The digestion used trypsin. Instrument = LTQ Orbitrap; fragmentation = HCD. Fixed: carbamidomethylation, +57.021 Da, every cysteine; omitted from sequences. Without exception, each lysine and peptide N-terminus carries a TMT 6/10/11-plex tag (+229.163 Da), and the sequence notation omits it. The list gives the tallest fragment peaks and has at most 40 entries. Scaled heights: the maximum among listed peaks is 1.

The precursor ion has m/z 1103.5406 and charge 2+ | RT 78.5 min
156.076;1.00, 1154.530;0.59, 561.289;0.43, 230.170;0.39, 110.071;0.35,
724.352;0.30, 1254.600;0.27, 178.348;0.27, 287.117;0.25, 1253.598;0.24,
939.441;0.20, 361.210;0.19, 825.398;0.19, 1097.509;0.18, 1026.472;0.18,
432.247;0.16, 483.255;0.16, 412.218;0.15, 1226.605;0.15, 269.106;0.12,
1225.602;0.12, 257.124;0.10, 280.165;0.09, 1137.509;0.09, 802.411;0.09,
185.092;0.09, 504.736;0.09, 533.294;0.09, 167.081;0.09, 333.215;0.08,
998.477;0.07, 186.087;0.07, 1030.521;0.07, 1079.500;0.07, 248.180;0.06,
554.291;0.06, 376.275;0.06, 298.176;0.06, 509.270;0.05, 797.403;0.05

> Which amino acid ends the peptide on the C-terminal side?
Histidine, written H.

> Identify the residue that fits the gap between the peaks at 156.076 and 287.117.
Between the peaks lies a gap of 131.041, matching methionine (M), for which the residue mass is 131.040.

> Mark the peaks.
110.07 (imm(H)), 156.08 (y1), 167.08 (internal PS-18), 185.09 (internal PS), 186.09 (internal NA), 230.17 (cleaved tag), 257.12 (internal NAA), 269.11 (y2-18), 280.17 (internal PSL-18), 287.12 (y2), 298.18 (internal PSL), 333.22 (a1), 361.21 (b1), 412.22 (internal PSLN), 432.25 (b2), 483.26 (internal PSLNA), 533.29 (a3), 554.29 (internal PSLNAA), 561.29 (b3), 724.35 (b4), 797.40 (a5), 825.40 (b5), 939.44 (b6), 998.48 (a7), 1026.47 (b7), 1079.50 (b8-18), 1097.51 (b8), 1137.51 (b9-17), 1154.53 (b9), 1225.60 (a10), 1226.61 (a10 isotope), 1253.60 (b10), 1254.60 (b10 isotope)

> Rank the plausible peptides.
MAEYTNSAGVPSLNAALMH
Match confidence: very strong
Next best: nothing close